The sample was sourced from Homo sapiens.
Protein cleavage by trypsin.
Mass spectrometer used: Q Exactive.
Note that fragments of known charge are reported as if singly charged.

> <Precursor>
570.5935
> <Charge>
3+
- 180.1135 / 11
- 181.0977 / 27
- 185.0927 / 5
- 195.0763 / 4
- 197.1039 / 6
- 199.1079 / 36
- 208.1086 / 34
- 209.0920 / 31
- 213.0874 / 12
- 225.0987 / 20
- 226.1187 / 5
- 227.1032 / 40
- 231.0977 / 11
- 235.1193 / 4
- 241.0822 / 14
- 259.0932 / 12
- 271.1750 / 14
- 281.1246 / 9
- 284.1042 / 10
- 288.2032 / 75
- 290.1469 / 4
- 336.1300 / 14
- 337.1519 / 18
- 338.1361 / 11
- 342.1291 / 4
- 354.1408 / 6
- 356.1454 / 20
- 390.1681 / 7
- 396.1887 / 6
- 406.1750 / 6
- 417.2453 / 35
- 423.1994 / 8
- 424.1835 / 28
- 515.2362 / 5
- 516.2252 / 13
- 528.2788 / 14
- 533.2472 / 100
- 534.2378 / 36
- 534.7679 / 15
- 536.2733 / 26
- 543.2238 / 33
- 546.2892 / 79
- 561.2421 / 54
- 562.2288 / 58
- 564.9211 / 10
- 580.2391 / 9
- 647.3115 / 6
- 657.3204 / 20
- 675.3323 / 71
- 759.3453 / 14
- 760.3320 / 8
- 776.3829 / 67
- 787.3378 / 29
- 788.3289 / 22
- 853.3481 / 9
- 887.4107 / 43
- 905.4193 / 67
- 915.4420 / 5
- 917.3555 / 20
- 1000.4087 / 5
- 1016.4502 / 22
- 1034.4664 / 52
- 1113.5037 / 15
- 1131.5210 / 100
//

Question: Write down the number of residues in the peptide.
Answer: Peptide length = 14 residues.

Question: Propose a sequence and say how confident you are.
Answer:
1) QPESHPEETEEELR (prob. 0.99)

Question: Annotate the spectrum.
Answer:
- 197.1039: int. SH-CO
- 199.1079: int. PE-CO
- 208.1086: b2-H2O+
- 209.0920: b2-NH3+
- 213.0874: int. ET-H2O
- 225.0987: int. SH
- 226.1187: b2+
- 227.1032: int. PE
- 231.0977: int. ET
- 235.1193: int. HP
- 241.0822: int. EE-H2O
- 259.0932: int. EE
- 271.1750: y2-NH3+
- 281.1246: b5-H2O++
- 288.2032: y2+
- 336.1300: int. ESH-H2O
- 337.1519: b3-H2O+
- 338.1361: b3-NH3+
- 354.1408: int. ESH
- 356.1454: int. PEE
- 417.2453: y3+
- 424.1835: b4-H2O+
- 528.2788: y4-H2O+
- 546.2892: y4+
- 561.2421: b5-H2O+
- 562.2288: b5-NH3+
- 564.9211: precursor-NH3+++
- 657.3204: y5-H2O+
- 675.3323: y5+
- 759.3453: y6-NH3+
- 776.3829: y6+
- 787.3378: b7-H2O+
- 788.3289: b7-NH3+
- 887.4107: y7-H2O+
- 905.4193: y7+
- 917.3555: b8-NH3+
- 1016.4502: y8-H2O+
- 1034.4664: y8+
- 1113.5037: y9-H2O+
- 1131.5210: y9+

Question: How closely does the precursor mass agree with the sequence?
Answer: Against the calculated m/z of 570.5920, the error is +2.7 ppm.

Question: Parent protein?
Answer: Histone deacetylase 4 (HDAC4, P56524), residues 517 to 530.

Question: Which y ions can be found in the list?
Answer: y2, y3, y4, y5, y6, y7, y8 and y9.